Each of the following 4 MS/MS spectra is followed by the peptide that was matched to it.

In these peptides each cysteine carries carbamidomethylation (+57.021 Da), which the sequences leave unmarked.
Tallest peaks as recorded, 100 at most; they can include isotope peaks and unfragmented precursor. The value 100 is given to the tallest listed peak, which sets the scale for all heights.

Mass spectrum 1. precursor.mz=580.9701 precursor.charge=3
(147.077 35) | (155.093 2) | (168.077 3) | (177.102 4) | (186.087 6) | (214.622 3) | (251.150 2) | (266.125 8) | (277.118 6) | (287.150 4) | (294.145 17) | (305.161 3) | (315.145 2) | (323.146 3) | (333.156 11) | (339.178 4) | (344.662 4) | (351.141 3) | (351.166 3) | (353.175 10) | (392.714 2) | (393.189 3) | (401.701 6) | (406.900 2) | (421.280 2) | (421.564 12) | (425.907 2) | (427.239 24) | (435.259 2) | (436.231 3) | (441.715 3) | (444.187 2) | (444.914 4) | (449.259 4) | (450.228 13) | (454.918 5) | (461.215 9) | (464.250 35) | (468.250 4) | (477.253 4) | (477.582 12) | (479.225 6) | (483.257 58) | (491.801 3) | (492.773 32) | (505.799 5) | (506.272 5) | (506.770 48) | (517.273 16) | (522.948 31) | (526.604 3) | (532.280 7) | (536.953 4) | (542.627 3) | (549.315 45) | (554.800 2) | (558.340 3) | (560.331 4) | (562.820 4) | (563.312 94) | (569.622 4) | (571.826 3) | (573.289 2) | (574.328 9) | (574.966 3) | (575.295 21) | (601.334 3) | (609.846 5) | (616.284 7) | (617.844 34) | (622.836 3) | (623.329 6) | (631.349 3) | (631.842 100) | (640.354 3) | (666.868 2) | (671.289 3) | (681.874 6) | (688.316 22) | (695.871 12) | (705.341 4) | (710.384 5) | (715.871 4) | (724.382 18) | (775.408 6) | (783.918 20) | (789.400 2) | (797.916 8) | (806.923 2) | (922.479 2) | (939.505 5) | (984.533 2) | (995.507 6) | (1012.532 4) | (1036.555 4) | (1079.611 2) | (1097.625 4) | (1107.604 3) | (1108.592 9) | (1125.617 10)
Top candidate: DRRYNPPIIHQGFQ
ID confidence: confident, 99%
Modified residues: none | Chemical formula: C78H117N25O21 | Precursor mass error: +1.7 ppm | Matched intensity: 55% | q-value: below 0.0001 | Protein's organism: Mus musculus | Order not fixed by the main ion series: Y4-N5
Peak assignments: 147.077 = y(1) | 186.087 = int. QG | 214.622 = b(3)++ | 251.150 = int. IH | 266.125 = int. HQ | 277.118 = y(2)-NH3 | 287.150 = b(4)-H2O++ | 294.145 = y(2) | 323.146 = int. HQG | 333.156 = y(3)-H2O | 344.662 = b(5)-NH3++ | 351.166 = y(3) | 353.175 = b(5)++ | 393.189 = b(6)-NH3++ | 401.701 = b(6)++ | 421.280 = int. PPII | 436.231 = int. IHQG | 441.715 = b(7)-NH3++ | 450.228 = b(7)++ | 461.215 = y(4)-H2O | 479.225 = y(4) | 506.770 = b(8)++ | 542.627 = y(13)+++ | 554.800 = b(9)-NH3++ | 558.340 = int. PPIIH | 563.312 = b(9)++ | 573.289 = b(4)-H2O | 574.966 = precursor-H2O+++ | 575.295 = precursor-NH3+++ | 616.284 = y(5) | 622.836 = b(10)-H2O++ | 623.329 = b(10)-NH3++ | 631.842 = b(10)++ | 688.316 = b(5)-NH3 | 695.871 = b(11)++ | 705.341 = b(5) | 715.871 = b(12)-NH3++ | 724.382 = b(12)++ | 789.400 = b(13)-NH3++ | 797.916 = b(13)++ | 922.479 = y(8)-NH3 | 939.505 = y(8) | 984.533 = a(8) | 995.507 = b(8)-NH3 | 1012.532 = b(8) | 1036.555 = y(9) | 1097.625 = a(9) | 1107.604 = b(9)-H2O | 1108.592 = b(9)-NH3 | 1125.617 = b(9)

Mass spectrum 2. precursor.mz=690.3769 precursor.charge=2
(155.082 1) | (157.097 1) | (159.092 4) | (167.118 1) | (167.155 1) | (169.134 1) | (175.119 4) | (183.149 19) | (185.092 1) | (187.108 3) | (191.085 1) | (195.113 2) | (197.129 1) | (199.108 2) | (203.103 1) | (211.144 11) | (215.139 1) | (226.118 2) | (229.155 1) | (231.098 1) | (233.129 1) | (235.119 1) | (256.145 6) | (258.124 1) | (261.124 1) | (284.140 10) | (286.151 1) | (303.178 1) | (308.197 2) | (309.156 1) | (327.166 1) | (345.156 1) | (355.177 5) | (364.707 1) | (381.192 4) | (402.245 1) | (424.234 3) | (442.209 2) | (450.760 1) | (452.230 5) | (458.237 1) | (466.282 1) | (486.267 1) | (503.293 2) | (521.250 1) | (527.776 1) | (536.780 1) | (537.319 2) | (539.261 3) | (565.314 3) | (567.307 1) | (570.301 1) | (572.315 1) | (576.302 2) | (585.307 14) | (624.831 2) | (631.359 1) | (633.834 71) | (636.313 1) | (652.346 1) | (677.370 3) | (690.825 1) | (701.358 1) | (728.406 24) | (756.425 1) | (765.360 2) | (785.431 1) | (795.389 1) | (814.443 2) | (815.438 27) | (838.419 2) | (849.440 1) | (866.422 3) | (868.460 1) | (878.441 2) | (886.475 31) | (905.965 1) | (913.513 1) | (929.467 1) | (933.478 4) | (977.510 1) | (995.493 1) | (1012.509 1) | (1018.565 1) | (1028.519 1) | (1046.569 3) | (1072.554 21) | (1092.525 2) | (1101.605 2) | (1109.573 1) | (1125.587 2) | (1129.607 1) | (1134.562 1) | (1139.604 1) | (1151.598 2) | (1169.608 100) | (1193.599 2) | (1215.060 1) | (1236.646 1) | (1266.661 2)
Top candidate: LPPWASPQTVQR
ID confidence: confident, 99%
Modified residues: none | Chemical formula: C63H98N18O17 | Precursor mass error: +2.5 ppm | Matched intensity: 86% | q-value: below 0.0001 | Protein's organism: Mus musculus | Order not fixed by the main ion series: none
Peak assignments: 157.097 = int. SP-CO | 159.092 = immonium W | 167.118 = int. PP-CO | 175.119 = y(1) | 183.149 = a(2) | 185.092 = int. SP | 195.113 = int. PP | 211.144 = b(2) | 226.118 = int. PQ | 256.145 = int. PW-CO | 258.124 = int. WA | 284.140 = int. PW | 286.151 = y(2)-NH3 | 303.178 = y(2) | 308.197 = b(3) | 309.156 = int. PQT-H2O | 327.166 = int. PQT | 345.156 = int. WAS | 355.177 = int. PWA | 364.707 = y(6)++ | 381.192 = int. PPW | 402.245 = y(3) | 442.209 = int. PWAS | 452.230 = int. PPWA | 486.267 = y(4)-NH3 | 503.293 = y(4) | 527.776 = y(9)-H2O++ | 536.780 = y(9)++ | 537.319 = a(5) | 539.261 = int. PPWAS | 565.314 = b(5) | 576.302 = y(10)-H2O++ | 585.307 = y(10)++ | 624.831 = y(11)-H2O++ | 631.359 = y(5) | 633.834 = y(11)++ | 636.313 = int. PPWASP | 652.346 = b(6) | 728.406 = y(6) | 815.438 = y(7) | 868.460 = y(8)-H2O | 886.475 = y(8) | 1072.554 = y(9) | 1151.598 = y(10)-H2O | 1169.608 = y(10) | 1266.661 = y(11)

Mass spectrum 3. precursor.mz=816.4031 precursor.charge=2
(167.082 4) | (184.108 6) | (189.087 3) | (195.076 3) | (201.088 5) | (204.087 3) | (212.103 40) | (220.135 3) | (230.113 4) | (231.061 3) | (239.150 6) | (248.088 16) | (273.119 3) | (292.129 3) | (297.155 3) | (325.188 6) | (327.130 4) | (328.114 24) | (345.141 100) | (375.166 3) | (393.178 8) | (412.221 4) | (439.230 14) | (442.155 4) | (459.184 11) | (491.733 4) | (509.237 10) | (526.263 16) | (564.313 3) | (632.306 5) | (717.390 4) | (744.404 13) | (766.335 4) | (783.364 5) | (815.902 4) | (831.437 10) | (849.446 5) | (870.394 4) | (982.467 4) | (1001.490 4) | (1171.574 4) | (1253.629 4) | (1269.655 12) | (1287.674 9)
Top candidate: QKTQYISPNLNPND
ID confidence: probable, 90%
Modified residues: none | Chemical formula: C70H110N20O25 | Precursor mass error: -2.1 ppm | Matched intensity: 79% | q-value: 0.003 | Protein's organism: Mus musculus | Order not fixed by the main ion series: Q1-I6, P8-L10, N13-D14
Peak assignments: 184.108 = int. PN-CO | 212.103 = int. PN | 230.113 = int. TQ | 231.061 = y(2)-NH3 | 239.150 = b(2)-H2O | 248.088 = y(2) | 292.129 = int. QY | 325.188 = int. PNL | 327.130 = y(3)-H2O | 328.114 = y(3)-NH3 | 345.141 = y(3) | 375.166 = int. TQY-H2O | 393.178 = int. TQY | 412.221 = int. ISPN | 439.230 = int. PNLN | 442.155 = y(4)-NH3 | 459.184 = y(4) | 632.306 = b(5)-NH3 | 744.404 = b(6)-H2O | 766.335 = y(7)-NH3 | 783.364 = y(7) | 831.437 = b(7)-H2O | 849.446 = b(7) | 870.394 = y(8) | 1269.655 = b(11)-H2O | 1287.674 = b(11)

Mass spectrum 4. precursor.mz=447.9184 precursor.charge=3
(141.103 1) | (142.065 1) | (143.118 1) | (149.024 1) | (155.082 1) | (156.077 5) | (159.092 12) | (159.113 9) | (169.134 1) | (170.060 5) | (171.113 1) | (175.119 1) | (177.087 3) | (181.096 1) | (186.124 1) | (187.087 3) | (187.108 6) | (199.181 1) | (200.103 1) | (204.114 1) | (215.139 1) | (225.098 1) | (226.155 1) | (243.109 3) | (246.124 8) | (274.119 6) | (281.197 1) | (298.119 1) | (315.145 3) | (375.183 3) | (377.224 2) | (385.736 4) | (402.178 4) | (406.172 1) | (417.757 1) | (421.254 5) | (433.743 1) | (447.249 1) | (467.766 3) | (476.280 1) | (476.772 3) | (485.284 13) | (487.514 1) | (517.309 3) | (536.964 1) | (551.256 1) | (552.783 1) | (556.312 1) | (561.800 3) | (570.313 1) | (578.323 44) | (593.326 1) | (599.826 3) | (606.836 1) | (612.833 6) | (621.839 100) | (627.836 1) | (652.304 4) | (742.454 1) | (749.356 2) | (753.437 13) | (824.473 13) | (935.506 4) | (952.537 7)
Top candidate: VSWQAPRARITG
ID confidence: confident, 99%
Modified residues: none | Chemical formula: C59H96N20O16 | Precursor mass error: +1.5 ppm | Matched intensity: 81% | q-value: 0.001 | Protein's organism: Mus musculus | Order not fixed by the main ion series: P6-R7, A8-I10, T11-G12
Peak assignments: 159.092 = immonium W | 159.113 = a(2) | 177.087 = y(2) | 187.108 = b(2) | 200.103 = int. QA | 215.139 = int. IT | 246.124 = int. SW-CO | 274.119 = int. SW | 315.145 = int. WQ | 377.224 = y(7)-NH3++ | 385.736 = y(7)++ | 402.178 = int. SWQ | 421.254 = y(8)++ | 476.280 = y(9)-H2O++ | 476.772 = y(9)-NH3++ | 485.284 = y(9)++ | 517.309 = y(5) | 578.323 = y(10)++ | 612.833 = y(11)-H2O++ | 621.839 = y(11)++ | 652.304 = b(6)-NH3 | 753.437 = y(7)-NH3 | 824.473 = y(8)-NH3 | 952.537 = y(9)-NH3

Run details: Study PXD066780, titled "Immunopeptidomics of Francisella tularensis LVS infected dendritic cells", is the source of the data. MHC-II (I-Ab) complexes were immunoprecipitated with Y-3P antibody, acid-eluted and cleaned by SCX and C18 solid-phase extraction. Bacterial pellets were lysed in SDC and digested with Lys-C/trypsin. Nano-LC C18 reversed phase with positive-mode HCD DDA on a Q Exactive. Keep in mind that nobody digested this sample with a protease before measuring it. The experiment used Q Exactive as its mass spectrometer.